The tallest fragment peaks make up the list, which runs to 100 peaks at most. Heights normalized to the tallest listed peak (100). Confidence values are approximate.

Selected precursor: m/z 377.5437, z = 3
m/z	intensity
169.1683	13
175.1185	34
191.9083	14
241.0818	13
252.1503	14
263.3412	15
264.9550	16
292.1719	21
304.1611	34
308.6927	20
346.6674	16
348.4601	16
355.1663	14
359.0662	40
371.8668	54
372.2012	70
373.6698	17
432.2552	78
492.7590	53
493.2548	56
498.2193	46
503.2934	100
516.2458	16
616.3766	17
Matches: {"KQEEIAKER": "confident"}
Monoisotopic mass: 1129.6091 Da
Backbone bonds with an ion: 5 of 8
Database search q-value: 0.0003
Protein match: Peptide chain release factor 1 (prfA, O67032)
Position in protein: 288-296
Observed mass: 1129.609 Da
Assigned peaks: 175.1185 = y1; 304.1611 = y2; 432.2552 = y3; 503.2934 = y4; 252.1503 = y4++; 616.3766 = y5; 308.6927 = y5++; 492.7590 = y8-H2O++; 493.2548 = y8-NH3++; 498.2193 = b4-NH3; 371.8668 = p-NH3+++; 372.2012 = p-NH3+++ iso1

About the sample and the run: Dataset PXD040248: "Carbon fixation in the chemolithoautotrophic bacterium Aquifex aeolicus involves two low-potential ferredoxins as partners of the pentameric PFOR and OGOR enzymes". The sample was prepared from Aquifex aeolicus. Recorded for this sample: strain: VF5; material: cells; medium: SME mineral medium with H2/CO2 and thiosulfate; time: late exponential phase; extract: soluble fraction. Digestion enzyme: trypsin. The instrument was Q Exactive, and the fragmentation method was HCD.